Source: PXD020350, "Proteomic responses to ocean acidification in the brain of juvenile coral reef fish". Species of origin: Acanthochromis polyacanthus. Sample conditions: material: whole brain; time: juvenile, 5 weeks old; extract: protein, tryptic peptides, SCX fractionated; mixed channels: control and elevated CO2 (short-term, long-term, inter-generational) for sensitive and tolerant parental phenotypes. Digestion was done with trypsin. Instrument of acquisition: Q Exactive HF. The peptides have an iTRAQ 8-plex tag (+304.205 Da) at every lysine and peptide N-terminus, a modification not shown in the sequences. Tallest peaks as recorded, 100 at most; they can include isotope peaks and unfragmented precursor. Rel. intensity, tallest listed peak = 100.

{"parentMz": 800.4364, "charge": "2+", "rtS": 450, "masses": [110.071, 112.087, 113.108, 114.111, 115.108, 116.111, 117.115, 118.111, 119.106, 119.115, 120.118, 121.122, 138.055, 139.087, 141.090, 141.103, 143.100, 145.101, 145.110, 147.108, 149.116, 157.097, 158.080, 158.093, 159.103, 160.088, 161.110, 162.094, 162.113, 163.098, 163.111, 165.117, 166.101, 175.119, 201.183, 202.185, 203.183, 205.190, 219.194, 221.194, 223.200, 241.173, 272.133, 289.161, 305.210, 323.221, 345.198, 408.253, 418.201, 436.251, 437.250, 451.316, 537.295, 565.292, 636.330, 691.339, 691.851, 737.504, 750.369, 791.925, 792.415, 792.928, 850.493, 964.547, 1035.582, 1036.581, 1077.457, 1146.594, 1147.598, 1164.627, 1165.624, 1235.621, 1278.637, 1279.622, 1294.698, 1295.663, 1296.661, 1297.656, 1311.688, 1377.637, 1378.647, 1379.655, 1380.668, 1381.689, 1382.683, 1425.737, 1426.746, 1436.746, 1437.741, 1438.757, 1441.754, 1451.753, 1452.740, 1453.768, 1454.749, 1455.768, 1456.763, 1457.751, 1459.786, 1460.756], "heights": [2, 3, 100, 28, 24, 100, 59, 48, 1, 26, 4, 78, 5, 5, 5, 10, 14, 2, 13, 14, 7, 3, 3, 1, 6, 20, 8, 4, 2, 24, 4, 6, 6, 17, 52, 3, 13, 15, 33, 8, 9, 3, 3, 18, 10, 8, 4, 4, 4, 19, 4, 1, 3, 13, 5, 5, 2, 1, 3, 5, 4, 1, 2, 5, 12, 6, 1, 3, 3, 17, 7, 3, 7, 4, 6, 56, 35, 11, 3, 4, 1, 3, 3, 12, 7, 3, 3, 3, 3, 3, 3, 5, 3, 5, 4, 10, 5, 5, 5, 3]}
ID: MEANKENR 99%
Mods: only the fixed ones | Chemical formula: C52[13C]14H114N20[15N]2O21S | Monoisotopic mass: 1598.8660 Da | Protein: Stathmin (A0A3Q1FCJ6) | Order not shown by the fragments: none
Explained peaks: y1 at 175.119, y2 at 289.161, y3 at 418.201, y4 at 850.493, y5 at 964.547, y6 at 1035.582, y7 at 1164.627, b1 at 436.251, b2 at 565.292, b3 at 636.330, b4 at 750.369, b6 at 1311.688, b7 at 1425.737, y1-NH3 at 158.093, y2-NH3 at 272.133, y7-H2O at 1146.594, y7-NH3 at 1147.598, b6-NH3 at 1294.698, a1 at 408.253, a2 at 537.295, precursor-NH3^2 at 791.925, imm R-NH3 at 112.087, intact tag at 305.210, reporter ion at 113.108, reporter ion at 114.111, reporter ion at 115.108, reporter ion at 116.111, reporter ion at 117.115, reporter ion at 118.111, reporter ion at 119.106, reporter ion at 119.115, reporter ion at 120.118, reporter ion at 121.122, b1 isotope at 437.250, y6 isotope at 1036.581, y7 isotope at 1165.624, b7 isotope at 1426.746